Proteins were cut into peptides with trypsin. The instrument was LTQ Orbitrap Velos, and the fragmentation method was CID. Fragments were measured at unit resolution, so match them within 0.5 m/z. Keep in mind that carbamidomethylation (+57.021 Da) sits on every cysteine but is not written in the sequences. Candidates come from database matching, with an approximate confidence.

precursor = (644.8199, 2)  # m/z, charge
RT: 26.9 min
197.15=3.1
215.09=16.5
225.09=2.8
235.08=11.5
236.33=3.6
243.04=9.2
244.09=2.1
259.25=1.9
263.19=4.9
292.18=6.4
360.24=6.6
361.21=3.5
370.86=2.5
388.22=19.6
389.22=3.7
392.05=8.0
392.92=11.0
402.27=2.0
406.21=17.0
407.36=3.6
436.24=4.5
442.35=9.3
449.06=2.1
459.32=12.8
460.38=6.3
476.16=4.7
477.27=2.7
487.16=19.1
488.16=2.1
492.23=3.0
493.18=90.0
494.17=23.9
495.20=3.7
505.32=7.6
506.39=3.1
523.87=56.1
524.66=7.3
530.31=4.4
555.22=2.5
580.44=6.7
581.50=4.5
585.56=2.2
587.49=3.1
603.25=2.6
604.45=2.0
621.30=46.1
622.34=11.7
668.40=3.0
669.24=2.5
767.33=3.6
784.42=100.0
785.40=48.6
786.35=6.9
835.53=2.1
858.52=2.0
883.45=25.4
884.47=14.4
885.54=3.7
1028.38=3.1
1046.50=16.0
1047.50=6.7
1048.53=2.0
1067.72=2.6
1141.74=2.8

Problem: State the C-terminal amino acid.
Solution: R, arginine.

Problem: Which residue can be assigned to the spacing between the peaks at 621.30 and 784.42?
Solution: They sit 163.12 apart, and that matches tyrosine (Y) (residue mass 163.06).

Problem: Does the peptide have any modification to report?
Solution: None.

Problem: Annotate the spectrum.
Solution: y6 = 784.42 | y4 = 493.18 | y8^2 = 523.87 | y6 iso1 = 785.40 | y5 = 621.30 | y7 = 883.45 | y4 iso1 = 494.17 | b3-18 = 388.22 | b4-18 = 487.16 | b3 = 406.21 | a2 = 215.09 | y8 = 1046.50 | y7 iso1 = 884.47 | y5 iso1 = 622.34 | y6^2 = 392.92 | y7^2 = 442.35 | b2 = 243.04 | b4 = 505.32 | y9^2 = 580.44 | y8 iso1 = 1047.50 | y4-17 = 476.16 | y3 = 436.24 | y6-17 = 767.33 | b3 iso1 = 407.36 | b4 iso1 = 506.39 | b5 = 668.40 | b2-18 = 225.09 | y5-18 = 603.25 | b4-18 iso1 = 488.16 | b7-18 = 835.53

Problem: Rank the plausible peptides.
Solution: EIYVYKGCTR
Confidence in the match: near certain, 99%
Alternatives: nothing close

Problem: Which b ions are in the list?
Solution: b2, b3, b4 and b5.

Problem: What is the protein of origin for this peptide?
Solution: UPAR/Ly6 domain-containing protein (A0A8D2C2K2), residues 63 to 72; number of other genes with the same peptide: 3.